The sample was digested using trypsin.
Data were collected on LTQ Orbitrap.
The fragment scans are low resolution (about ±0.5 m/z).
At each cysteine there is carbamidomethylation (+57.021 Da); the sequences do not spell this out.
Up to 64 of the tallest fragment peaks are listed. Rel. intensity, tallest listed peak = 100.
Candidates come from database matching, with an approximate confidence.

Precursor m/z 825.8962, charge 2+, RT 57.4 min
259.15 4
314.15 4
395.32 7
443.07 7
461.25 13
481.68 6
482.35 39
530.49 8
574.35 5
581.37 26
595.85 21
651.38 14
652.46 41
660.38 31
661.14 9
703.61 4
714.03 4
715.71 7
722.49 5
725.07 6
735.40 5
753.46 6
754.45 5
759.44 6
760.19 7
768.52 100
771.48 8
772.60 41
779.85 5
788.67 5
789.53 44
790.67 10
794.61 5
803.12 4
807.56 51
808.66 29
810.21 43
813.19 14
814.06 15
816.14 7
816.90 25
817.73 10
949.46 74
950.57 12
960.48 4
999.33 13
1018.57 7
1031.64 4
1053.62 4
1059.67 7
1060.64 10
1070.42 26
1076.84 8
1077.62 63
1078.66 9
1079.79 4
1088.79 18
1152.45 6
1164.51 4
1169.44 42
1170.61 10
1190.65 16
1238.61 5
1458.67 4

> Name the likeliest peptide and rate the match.
DSEEIQCHAVSTLR(+6)
P(correct): 99%

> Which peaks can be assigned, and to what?
314.15 (b3-18), 395.32 (y3), 443.07 (b4-18), 461.25 (b4), 482.35 (y4), 530.49 (y9-18^2), 574.35 (b5), 581.37 (y5), 595.85 (y10^2), 651.38 (y11-18^2), 652.46 (y6), 660.38 (y11^2), 725.07 (y12^2), 759.44 (y13-18^2), 768.52 (y13^2), 771.48 (y7-18), 789.53 (y7), 790.67 (y7+i), 816.90 (prec-18^2), 949.46 (y8), 950.57 (y8+i), 999.33 (b8), 1059.67 (y9-18), 1070.42 (b9), 1077.62 (y9), 1078.66 (y9+i), 1152.45 (b10-17), 1169.44 (b10), 1170.61 (b10+i), 1190.65 (y10), 1238.61 (b11-18)

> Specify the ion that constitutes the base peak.
The ion y13^2 accounts for m/z 768.52: the last 13 residues (SEEIQCHAVSTLR), charge 2+.

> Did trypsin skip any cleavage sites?
Missed cleavages: none.

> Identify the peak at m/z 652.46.
m/z 652.46 is due to y6, that is, the last 6 residues (AVSTLR), charge 1+.